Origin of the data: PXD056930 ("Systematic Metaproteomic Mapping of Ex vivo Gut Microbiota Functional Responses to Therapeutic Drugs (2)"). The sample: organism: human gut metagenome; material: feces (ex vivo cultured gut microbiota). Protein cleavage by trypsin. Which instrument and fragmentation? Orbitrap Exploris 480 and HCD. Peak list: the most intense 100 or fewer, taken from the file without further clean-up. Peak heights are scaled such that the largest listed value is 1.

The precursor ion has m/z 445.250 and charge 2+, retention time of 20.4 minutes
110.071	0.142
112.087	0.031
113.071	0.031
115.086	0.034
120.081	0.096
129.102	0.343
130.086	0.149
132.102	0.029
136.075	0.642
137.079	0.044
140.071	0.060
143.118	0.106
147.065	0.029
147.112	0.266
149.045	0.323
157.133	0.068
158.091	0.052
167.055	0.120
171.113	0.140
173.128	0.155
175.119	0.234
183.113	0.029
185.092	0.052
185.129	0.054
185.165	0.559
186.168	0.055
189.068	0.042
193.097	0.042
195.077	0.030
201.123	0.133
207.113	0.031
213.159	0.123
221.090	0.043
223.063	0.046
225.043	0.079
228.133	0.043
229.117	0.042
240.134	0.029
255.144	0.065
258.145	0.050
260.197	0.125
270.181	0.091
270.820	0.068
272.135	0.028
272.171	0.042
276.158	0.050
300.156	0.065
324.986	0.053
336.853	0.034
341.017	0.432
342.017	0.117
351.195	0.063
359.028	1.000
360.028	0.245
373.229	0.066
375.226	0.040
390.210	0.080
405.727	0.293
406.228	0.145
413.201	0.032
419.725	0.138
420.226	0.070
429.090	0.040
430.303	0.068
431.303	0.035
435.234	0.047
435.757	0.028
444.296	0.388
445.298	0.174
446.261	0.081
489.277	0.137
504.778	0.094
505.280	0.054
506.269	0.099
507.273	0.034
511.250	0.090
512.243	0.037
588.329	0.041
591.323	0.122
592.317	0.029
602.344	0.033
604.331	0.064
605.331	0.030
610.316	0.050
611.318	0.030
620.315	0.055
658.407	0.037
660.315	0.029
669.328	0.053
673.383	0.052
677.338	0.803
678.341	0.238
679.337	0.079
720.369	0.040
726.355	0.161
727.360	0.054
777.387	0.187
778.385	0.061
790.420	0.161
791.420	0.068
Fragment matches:
175.119: y1
390.210: y3
489.277: y4
620.315: y5
677.338: y6
790.420: y7
213.159: b2
270.181: b3
158.091: y1-NH3
272.135: y2-NH3
660.315: y6-NH3
185.165: a2
112.087: immonium R-NH3
186.168: a2 M+1
678.341: y6 M+1
791.420: y7 M+1
Ranking:
1) VLGMVTNR (99%)
PTMs: none
Monoisotopic mass: 888.4851 Da
Precursor neutral mass: 888.485 Da
Order taken from the database: T6-N7